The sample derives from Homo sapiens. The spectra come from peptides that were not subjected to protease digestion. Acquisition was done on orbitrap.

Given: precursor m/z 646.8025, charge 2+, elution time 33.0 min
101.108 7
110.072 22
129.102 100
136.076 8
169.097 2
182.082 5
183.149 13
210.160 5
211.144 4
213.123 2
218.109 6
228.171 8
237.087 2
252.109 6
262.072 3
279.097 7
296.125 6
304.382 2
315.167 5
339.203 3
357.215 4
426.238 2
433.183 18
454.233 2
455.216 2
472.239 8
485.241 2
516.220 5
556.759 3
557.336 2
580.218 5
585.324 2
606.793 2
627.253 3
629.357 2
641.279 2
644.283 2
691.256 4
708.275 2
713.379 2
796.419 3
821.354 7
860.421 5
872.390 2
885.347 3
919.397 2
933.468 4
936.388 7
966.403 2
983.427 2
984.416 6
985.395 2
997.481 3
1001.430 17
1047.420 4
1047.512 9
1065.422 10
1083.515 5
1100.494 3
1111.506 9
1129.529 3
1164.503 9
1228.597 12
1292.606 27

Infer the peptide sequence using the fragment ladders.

Precursor m/z 646.8025, charge 2+, neutral mass 1291.590 Da.

The y-ion series, read from the C-terminus, with a start of 19.018 (water plus a proton):
y1 182.082: +163.064 = Y
y2 296.125: +114.043 = N
y3 433.183: +137.058 = H
y4 580.218: +147.035 = M(+15.99)
y5 708.275: +128.057 = Q
y6 821.354: +113.079 = L/I
y7 936.388: +115.034 = D
y8 1065.422: +129.034 = E
y9 1164.503: +99.081 = V
Step from the final y ion to the whole peptide (MH+): 128.09 = K

The b ions, taken from the N-terminus, build up from a proton (1.007):
b2 228.171: +227.164 = a gap that could be K + V
b3 357.215: +129.044 = E
b4 472.239: +115.024 = D
b5 585.324: +113.085 = L/I
b6 713.379: +128.055 = Q
b7 860.421: +147.042 = M(+15.99)
b8 997.481: +137.060 = H
b9 1111.506: +114.025 = N
Whole peptide (MH+, less water) minus the last b ion: 163.08 = Y

Result: KVEDIQM[+15.9949]HNY, 1291.587 Da (calculated). The mass differences alone cannot distinguish L from I.

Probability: 99%
Ions assigned: 110.072 = Imm-H, 433.183 = y3, 1001.430 = y8-64, 1065.422 = y8, 1111.506 = b9, 1164.503 = y9, 228.171 = b2, 136.076 = Imm-Y, 472.239 = b4, 936.388 = y7, 279.097 = y2-17, 101.108 = a1, 821.354 = y6, 296.125 = y2, 516.220 = y4-64, 580.218 = y4, 182.082 = y1, 860.421 = b7, 210.160 = b2-18, 357.215 = b3, 211.144 = b2-17, 1047.420 = y8-18, 691.256 = y5-17, 1100.494 = y9-64, 796.419 = b7-64, 997.481 = b8, 339.203 = b3-18, 708.275 = y5, 644.283 = y5-64, 872.390 = y7-64, 454.233 = b4-18, 713.379 = b6, 585.324 = b5, 455.216 = b4-17